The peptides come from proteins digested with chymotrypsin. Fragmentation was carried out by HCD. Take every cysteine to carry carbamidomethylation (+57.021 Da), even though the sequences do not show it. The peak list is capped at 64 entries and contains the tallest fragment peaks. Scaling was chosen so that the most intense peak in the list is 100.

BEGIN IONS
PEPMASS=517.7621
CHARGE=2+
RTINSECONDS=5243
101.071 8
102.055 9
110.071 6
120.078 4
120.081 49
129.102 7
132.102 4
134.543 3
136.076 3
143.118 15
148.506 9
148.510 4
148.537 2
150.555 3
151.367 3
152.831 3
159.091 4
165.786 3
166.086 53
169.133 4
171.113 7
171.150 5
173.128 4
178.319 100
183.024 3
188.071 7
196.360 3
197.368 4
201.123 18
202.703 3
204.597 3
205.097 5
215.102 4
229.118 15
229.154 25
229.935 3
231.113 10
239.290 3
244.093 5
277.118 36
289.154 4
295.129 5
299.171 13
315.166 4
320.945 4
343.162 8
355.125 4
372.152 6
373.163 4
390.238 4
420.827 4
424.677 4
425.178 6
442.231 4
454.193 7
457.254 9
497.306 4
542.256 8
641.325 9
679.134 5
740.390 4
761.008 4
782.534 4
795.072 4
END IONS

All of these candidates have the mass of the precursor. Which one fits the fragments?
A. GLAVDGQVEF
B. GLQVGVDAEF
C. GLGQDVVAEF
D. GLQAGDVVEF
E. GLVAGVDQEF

GLQAGDVVEF, candidate D.

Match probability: 99%
Fragment assignments:
y1 166.086
imm. F 120.081
y2-H2O 277.118
a2 143.118
b3 299.171
imm. E 102.055
b7 641.325
int AGDV 343.162
imm. Q 101.071
b6 542.256
b2 171.113
int QAGD 372.152
int AGD 244.093
y2 295.129
b8 740.390